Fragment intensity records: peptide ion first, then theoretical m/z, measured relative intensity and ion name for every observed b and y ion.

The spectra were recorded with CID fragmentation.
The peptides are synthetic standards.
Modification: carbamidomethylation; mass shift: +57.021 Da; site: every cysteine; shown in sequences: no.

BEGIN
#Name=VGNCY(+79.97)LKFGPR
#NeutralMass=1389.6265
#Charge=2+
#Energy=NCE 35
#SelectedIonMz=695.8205
Ion m/z|I(rel)|annotation
271.140|6|b3
272.172|13|y2
302.682|3|y5^2
329.193|63|y3
359.224|3|y6^2
431.171|7|b4
458.193|6|b7^2
476.262|89|y4
480.739|2|y7^2
531.728|14|b8^2
560.754|38|y8^2
604.357|48|y5
608.765|21|b10^2
617.776|100|y9^2
646.286|83|y10^2
674.200|27|b5
717.441|50|y6
787.284|28|b6
915.379|18|b7
960.470|39|y7
1062.448|39|b8
1119.469|12|b9
1120.501|17|y8
1216.522|3|b10
1234.544|3|y9
1291.565|2|y10
END

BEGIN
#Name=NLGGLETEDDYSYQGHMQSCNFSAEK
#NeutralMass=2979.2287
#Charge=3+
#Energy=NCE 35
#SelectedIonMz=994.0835
Ion m/z|I(rel)|annotation
342.177|1|b4
455.261|3|b5
584.304|2|b6
669.782|2|y11^2
685.352|1|b7
698.293|5|y12^2
762.322|2|y13^2
814.394|2|b8
843.854|5|y14^2
887.370|11|y15^2
929.421|2|b9
942.399|3|y8
968.901|9|y16^2
1026.415|8|y17^2
1044.448|1|b10
1070.457|1|y9
1083.928|9|y18^2
1148.449|22|y19^2
1198.973|56|y20^2
1200.479|9|b21^2
1201.498|3|y10
1263.495|61|y21^2
1320.037|14|y22^2
1348.547|26|y23^2
1377.058|100|y24^2
1395.578|2|y12
1686.700|2|y14
END